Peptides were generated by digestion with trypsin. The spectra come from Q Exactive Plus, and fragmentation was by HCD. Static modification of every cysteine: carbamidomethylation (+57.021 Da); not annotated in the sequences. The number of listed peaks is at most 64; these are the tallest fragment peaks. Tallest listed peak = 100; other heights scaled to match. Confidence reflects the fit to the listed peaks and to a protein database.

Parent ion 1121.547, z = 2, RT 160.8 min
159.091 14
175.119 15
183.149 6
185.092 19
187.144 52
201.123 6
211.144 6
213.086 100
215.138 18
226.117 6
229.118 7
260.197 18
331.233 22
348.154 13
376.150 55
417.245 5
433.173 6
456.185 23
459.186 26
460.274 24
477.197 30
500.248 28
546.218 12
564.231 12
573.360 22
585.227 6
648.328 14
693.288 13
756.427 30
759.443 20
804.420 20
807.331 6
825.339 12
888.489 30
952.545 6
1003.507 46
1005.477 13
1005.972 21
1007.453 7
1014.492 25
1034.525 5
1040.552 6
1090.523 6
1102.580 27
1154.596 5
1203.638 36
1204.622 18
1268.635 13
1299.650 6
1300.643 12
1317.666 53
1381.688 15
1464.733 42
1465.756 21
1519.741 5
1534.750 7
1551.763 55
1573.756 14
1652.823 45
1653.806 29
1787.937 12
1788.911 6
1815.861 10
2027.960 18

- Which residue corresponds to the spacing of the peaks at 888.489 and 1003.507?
  It works out to 115.018, which fits aspartate (D) (residue mass 115.027).

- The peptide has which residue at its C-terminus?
  Lysine (K).

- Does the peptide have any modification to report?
  No.

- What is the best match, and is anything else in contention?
  TIPDYTSFNTVDEWLEAIK (confidence 0.99)

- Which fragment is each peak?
  159.09 → immonium W
183.15 → int. IP-CO
185.09 → int. PD-CO
187.14 → a2
201.12 → int. TV
211.14 → int. IP
213.09 → int. PD
215.14 → b2
260.20 → y2
331.23 → y3
376.15 → int. PDY
460.27 → y4
477.20 → int. PDYT
500.25 → int. WLEA
564.23 → int. PDYTS
573.36 → y5
759.44 → y6
888.49 → y7
1003.51 → y8
1005.48 → y17-H2O++
1005.97 → y17-NH3++
1014.49 → y17++
1102.58 → y9
1203.64 → y10
1299.65 → y11-H2O
1300.64 → y11-NH3
1317.67 → y11
1464.73 → y12
1534.75 → y13-NH3
1551.76 → y13
1652.82 → y14
1815.86 → y15
2027.96 → y17

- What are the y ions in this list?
  y2, y3, y4, y5, y6, y7, y8, y9, y10, y11, y12, y13, y14, y15 and y17.